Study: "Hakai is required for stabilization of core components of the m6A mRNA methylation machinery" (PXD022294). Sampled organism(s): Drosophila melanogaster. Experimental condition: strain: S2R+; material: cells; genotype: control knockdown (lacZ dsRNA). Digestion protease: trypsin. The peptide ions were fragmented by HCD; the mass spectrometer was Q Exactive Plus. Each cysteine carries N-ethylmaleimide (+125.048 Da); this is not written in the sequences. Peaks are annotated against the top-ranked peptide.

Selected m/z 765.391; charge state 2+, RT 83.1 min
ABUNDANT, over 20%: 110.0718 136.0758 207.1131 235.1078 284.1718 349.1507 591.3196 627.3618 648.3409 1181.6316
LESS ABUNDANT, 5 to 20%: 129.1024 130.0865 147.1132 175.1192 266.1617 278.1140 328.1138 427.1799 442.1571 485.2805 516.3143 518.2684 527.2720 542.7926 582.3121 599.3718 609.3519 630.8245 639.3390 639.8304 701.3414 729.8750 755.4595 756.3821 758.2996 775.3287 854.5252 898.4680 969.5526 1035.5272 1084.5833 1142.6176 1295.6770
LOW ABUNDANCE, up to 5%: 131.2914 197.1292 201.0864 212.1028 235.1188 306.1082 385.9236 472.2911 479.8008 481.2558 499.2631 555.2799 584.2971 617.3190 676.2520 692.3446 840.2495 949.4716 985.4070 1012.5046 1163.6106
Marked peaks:
imm. H	110.0718
y1-H2O	129.1024
y1-NH3	130.0865
imm. Y	136.0758
y1	147.1132
a2	207.1131
int NP	212.1028
b2	235.1078
y2-H2O	266.1617
int YN	278.1140
y2	284.1718
int PDD	328.1138
b3	349.1507
int PDDV	427.1799
int NPDD	442.1571
int VKPF	472.2911
int PFVH	481.2558
y8^2	485.2805
y9^2	542.7926
int PDDVK	555.2799
y10-H2O^2	582.3121
y10^2	591.3196
y5	627.3618
y11-H2O^2	639.3390
y11-NH3^2	639.8304
y11^2	648.3409
b6	676.2520
b12^2	692.3446
y12^2	729.8750
y6	755.4595
precursor-H2O^2	756.3821
b7-NH3	758.2996
b7	775.3287
y7	854.5252
y8	969.5526
y9	1084.5833
y10	1181.6316
y11	1295.6770
Proposed peptide: AYNPDDVKPFVHK
Confidence: 99%
Calculated monoisotopic mass: 1528.7674 Da; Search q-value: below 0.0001; Observed mass: 1528.767 Da; Order not fixed by the main ion series: P9-V11